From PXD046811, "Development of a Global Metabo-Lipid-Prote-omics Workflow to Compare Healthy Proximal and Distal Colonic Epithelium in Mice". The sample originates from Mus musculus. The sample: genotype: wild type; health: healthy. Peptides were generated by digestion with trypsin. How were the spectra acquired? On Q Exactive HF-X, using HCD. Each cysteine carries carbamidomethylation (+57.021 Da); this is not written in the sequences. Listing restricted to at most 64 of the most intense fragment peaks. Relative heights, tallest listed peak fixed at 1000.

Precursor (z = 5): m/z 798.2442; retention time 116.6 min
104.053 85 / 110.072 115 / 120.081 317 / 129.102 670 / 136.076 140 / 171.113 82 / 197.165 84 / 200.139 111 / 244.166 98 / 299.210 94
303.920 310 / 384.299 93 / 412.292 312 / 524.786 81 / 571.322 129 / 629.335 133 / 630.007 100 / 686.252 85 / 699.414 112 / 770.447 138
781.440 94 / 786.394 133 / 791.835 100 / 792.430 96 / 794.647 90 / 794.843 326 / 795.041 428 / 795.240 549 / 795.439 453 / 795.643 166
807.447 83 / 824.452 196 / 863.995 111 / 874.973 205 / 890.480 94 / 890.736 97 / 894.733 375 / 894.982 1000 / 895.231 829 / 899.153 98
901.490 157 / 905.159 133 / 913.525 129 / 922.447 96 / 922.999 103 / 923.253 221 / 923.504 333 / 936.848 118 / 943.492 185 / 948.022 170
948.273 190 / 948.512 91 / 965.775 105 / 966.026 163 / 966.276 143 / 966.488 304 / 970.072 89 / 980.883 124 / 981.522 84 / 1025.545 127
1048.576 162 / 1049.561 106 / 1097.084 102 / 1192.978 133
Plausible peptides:
1. KAVLPAVCFNRPFLIVIYHTSAQSILFMAKVNNPK (confidence 0.99)
Molecular formula: C186H296N48O45S2
Theoretical neutral mass: 3986.1791 Da
Explained intensity: 48%
Protein: Serine (or cysteine) peptidase inhibitor, clade A, member 3K (Serpina3k, A0A0R4J0I1)
Position in protein: 384-418
Organism: Mus musculus
Residues whose order the peaks leave open: K1-A2, P5-L14, S21-S24, V31-N33, P34-K35
Peak identities:
m/z 104.053: M immonium
m/z 110.072: H immonium
m/z 120.081: F immonium
m/z 129.102: y1-H2O
m/z 136.076: Y immonium
m/z 200.139: b2
m/z 244.166: y2
m/z 299.210: b3
m/z 384.299: a4
m/z 412.292: b4
m/z 524.786: y9²⁺
m/z 571.322: y5
m/z 629.335: y17³⁺
m/z 699.414: y6
m/z 770.447: y7
m/z 794.647: prec-H2O⁵⁺
m/z 794.843: prec-NH3⁵⁺
m/z 795.041: prec-NH3⁵⁺ 13C
m/z 795.240: prec-NH3⁵⁺ 13C2
m/z 795.439: prec-NH3⁵⁺ 13C3
m/z 807.447: b14²⁺
m/z 824.452: y15²⁺
m/z 863.995: b15²⁺
m/z 874.973: y16²⁺
m/z 901.490: y8
m/z 905.159: b24³⁺
m/z 913.525: b16²⁺
m/z 943.492: y17²⁺
m/z 970.072: b17²⁺
m/z 1048.576: y9